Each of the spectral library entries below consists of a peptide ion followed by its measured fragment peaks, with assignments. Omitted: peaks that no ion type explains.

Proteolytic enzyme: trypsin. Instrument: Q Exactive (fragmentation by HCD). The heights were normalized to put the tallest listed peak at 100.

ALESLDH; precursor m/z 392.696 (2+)
110.072/56.7 [Imm-H]
156.077/75.0 [y1]
157.133/100.0 [a2]
185.128/23.6 [b2]
253.092/16.0 [y2-H2O]
271.103/38.2 [y2]
471.217/28.1 [y4]
582.248/21.3 [y5-H2O]
600.255/18.4 [y5]
Posterior probability: 95%

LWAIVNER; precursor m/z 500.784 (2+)
157.133/3.6 [AI-CO internal]
159.091/17.7 [Imm-W]
175.119/18.2 [y1]
185.128/3.1 [AI internal]
244.092/2.9 [NE internal]
258.121/3.6 [WA internal]
272.175/28.9 [a2]
287.137/3.4 [y2-NH3]
300.170/20.2 [b2]
371.206/8.7 [b3]
401.176/6.0 [y3-NH3]
418.203/5.7 [y3]
435.726/2.2 [y7-NH3^2]
517.271/19.9 [y4]
630.356/26.9 [y5]
684.366/2.8 [y6-NH3]
701.392/100.0 [y6]
887.472/12.3 [y7]
Posterior probability: 99%

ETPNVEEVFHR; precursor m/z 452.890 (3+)
110.072/20.6 [Imm-H]
120.081/100.0 [Imm-F]
175.118/60.9 [y1]
184.108/10.9 [PN-CO internal]
203.103/17.4 [a2]
212.103/65.9 [PN internal]
213.087/16.4 [b2-H2O]
230.127/16.2 [y3^2]
311.172/15.4 [PNV internal]
312.177/25.5 [y2]
376.191/17.8 [y9^3]
459.246/56.2 [y3]
558.313/28.8 [y4]
563.784/11.8 [y9^2]
569.253/11.8 [PNVEE internal]
687.353/35.4 [y5]
816.393/44.0 [y6]
915.466/22.8 [y7]
1029.501/20.0 [y8]
Posterior probability: 99%